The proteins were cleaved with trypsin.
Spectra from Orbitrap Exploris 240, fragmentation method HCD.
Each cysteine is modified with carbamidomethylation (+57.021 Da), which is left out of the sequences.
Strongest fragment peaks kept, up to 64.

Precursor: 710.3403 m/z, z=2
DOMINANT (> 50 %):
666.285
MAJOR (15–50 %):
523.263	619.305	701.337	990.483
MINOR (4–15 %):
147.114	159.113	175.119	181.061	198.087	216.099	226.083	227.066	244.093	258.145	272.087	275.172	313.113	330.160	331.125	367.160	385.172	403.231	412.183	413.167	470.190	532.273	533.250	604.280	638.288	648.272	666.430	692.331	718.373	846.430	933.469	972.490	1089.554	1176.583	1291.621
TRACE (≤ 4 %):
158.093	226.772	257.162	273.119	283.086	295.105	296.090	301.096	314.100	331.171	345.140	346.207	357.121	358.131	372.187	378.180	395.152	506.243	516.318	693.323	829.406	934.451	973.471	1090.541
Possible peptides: {"QDSVGSQVSEGAQK": "99%"}
Formula: C56H94N18O25; Precursor error: +1.6 ppm; Share of listed intensity explained: 48%; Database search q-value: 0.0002; Residues whose order the peaks leave open: none
Ion assignments:
  147.114 y1 +K
  275.172 y2 +Q
  346.207 y3 +A
  403.231 y4 +G
  532.273 y5 +E
  619.305 y6 +S
  718.373 y7 +V
  846.430 y8 +Q
  933.469 y9 +S
  990.483 y10 +G
  1089.554 y11 +V
  1176.583 y12 +S
  1291.621 y13 +D
  244.093 b2 +QD
  331.125 b3 +S
  257.162 y2-H2O
  258.145 y2-NH3
  829.406 y8-NH3
  972.490 y10-H2O
  973.471 y10-NH3
  226.083 b2-H2O
  227.066 b2-NH3
  313.113 b3-H2O
  314.100 b3-NH3
  412.183 b4-H2O
  413.167 b4-NH3
  470.190 b5-NH3
  216.099 a2
  701.337 precursor-H2O^2+
  273.119 int GSQ
  345.140 int SEGA
  372.187 int VGSQ